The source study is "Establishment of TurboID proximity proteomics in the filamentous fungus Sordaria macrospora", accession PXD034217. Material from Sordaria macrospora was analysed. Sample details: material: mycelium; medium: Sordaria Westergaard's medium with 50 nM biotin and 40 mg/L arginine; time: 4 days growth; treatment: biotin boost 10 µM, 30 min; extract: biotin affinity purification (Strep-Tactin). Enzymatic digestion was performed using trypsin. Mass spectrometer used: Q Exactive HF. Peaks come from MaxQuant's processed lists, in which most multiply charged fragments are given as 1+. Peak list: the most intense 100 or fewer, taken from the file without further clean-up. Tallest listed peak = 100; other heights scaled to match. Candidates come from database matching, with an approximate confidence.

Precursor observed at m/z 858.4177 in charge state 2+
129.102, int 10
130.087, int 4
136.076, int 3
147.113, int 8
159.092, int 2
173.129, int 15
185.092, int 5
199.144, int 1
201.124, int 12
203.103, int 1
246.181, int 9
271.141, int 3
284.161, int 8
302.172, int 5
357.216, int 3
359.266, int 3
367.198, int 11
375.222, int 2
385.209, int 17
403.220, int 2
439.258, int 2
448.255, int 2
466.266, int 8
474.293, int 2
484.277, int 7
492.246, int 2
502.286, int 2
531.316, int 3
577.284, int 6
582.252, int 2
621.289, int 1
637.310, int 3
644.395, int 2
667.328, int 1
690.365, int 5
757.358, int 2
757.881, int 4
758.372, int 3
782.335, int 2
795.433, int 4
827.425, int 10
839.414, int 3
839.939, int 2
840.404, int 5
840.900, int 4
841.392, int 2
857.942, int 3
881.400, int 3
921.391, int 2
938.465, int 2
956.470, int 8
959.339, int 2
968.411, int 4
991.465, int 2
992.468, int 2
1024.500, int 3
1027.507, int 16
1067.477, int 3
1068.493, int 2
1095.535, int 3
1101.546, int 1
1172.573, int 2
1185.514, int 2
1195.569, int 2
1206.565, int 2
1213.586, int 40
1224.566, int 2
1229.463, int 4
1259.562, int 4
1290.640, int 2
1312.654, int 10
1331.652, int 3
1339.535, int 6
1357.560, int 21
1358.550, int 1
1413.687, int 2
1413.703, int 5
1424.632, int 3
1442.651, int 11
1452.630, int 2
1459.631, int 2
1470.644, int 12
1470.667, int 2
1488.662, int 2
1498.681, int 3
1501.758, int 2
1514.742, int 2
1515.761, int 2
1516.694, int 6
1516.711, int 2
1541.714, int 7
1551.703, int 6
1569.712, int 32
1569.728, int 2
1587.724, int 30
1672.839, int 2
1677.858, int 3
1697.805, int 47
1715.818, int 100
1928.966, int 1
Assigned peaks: [(129.102, "y1-H2O"), (130.087, "y1-NH3"), (136.076, "Imm-Y"), (147.113, "y1"), (246.181, "y2"), (359.266, "y3"), (385.209, "int GDIV"), (474.293, "y4"), (492.246, "b4"), (531.316, "y5"), (621.289, "b5"), (644.395, "y6"), (959.339, "b8"), (1024.500, "y9"), (1095.535, "y10"), (1185.514, "b10"), (1206.565, "y11-H2O"), (1224.566, "y11"), (1339.535, "b12-H2O"), (1357.560, "b12"), (1442.651, "a13"), (1452.630, "b13-H2O"), (1470.644, "b13"), (1498.681, "y13-H2O"), (1516.694, "y13"), (1541.714, "a14"), (1551.703, "b14-H2O"), (1569.712, "b14"), (1587.724, "y14"), (1715.818, "parent")]
Assignment: KAYEEANDLLGDIVK with a potassium ion in place of a proton (+37.956 Da); the site is not settled (strong, 90%)
Protein: Pyruvate carboxylase (SMACR_05967, A0A8S8ZUM7); Residues: 862-876; Taxon: Sordaria macrospora; Neutral mass: 1714.821 Da